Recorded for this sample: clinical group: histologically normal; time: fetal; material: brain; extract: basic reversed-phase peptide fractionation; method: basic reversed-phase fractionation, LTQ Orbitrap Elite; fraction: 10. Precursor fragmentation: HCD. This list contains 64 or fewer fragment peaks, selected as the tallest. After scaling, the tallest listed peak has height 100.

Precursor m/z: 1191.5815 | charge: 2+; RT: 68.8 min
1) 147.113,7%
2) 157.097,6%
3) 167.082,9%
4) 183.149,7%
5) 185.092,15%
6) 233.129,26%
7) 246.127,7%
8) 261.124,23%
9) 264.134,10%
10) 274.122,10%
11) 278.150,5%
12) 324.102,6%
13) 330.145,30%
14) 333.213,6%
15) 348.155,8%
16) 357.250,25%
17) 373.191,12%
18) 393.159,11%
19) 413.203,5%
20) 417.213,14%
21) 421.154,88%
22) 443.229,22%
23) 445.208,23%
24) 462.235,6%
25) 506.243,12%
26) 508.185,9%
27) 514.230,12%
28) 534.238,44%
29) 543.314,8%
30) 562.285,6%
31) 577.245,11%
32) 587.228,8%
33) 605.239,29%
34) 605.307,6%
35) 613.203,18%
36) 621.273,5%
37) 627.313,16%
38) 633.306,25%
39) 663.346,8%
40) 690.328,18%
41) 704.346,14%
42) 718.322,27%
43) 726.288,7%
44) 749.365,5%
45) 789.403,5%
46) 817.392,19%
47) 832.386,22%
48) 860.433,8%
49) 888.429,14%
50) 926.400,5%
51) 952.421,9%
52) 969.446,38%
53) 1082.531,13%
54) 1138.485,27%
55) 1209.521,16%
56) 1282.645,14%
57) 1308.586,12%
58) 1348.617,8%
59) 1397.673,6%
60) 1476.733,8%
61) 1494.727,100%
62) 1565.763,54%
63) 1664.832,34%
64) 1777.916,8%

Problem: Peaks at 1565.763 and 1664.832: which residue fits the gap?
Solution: Measured gap 99.069 versus residue mass 99.068: a match to valine (V).

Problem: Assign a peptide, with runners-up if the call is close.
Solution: PSPYC[+57.0215]IVAPDTVIHC[+57.0215]EGEPIK [secure]

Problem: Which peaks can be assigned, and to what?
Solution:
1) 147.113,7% [y1]
2) 157.097,6% [a2]
3) 167.082,9% [b2-H2O]
4) 183.149,7% [?]
5) 185.092,15% [b2]
6) 233.129,26% [internal-PY-CO]
7) 246.127,7% [internal-C[+57.0215]I-CO]
8) 261.124,23% [internal-PY]
9) 264.134,10% [b3-H2O]
10) 274.122,10% [internal-C[+57.0215]I]
11) 278.150,5% [?]
12) 324.102,6% [internal-YC[+57.0215]]
13) 330.145,30% [internal-SPY-H2O]
14) 333.213,6% [?]
15) 348.155,8% [internal-SPY]
16) 357.250,25% [y3]
17) 373.191,12% [internal-C[+57.0215]IV]
18) 393.159,11% [?]
19) 413.203,5% [internal-PDTV]
20) 417.213,14% [a4]
21) 421.154,88% [internal-PYC[+57.0215]]
22) 443.229,22% [?]
23) 445.208,23% [b4]
24) 462.235,6% [?]
25) 506.243,12% [?]
26) 508.185,9% [internal-SPYC[+57.0215]]
27) 514.230,12% [?]
28) 534.238,44% [internal-PYC[+57.0215]I]
29) 543.314,8% [y5]
30) 562.285,6% [?]
31) 577.245,11% [a5]
32) 587.228,8% [b5-H2O]
33) 605.239,29% [b5]
34) 605.307,6% [?]
35) 613.203,18% [?]
36) 621.273,5% [?]
37) 627.313,16% [?]
38) 633.306,25% [internal-PYC[+57.0215]IV]
39) 663.346,8% [internal-PDTVIH]
40) 690.328,18% [a6]
41) 704.346,14% [internal-PYC[+57.0215]IVA]
42) 718.322,27% [b6]
43) 726.288,7% [?]
44) 749.365,5% [?]
45) 789.403,5% [?]
46) 817.392,19% [b7]
47) 832.386,22% [y7]
48) 860.433,8% [a8]
49) 888.429,14% [b8]
50) 926.400,5% [?]
51) 952.421,9% [y8-NH3]
52) 969.446,38% [y8]
53) 1082.531,13% [y9]
54) 1138.485,27% [?]
55) 1209.521,16% [?]
56) 1282.645,14% [y11]
57) 1308.586,12% [?]
58) 1348.617,8% [?]
59) 1397.673,6% [y12]
60) 1476.733,8% [?]
61) 1494.727,100% [y13]
62) 1565.763,54% [y14]
63) 1664.832,34% [y15]
64) 1777.916,8% [y16]

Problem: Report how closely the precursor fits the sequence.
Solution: The m/z should be 1191.5771 in theory, so the error is +3.7 ppm.

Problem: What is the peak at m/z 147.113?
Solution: At m/z 147.113 the ion is y1, which denotes the last residue (K), charge 1+.

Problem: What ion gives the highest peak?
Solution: m/z: 1494.727 | Ion: y13 | Description: the last 13 residues (PDTVIHCEGEPIK), charge 1+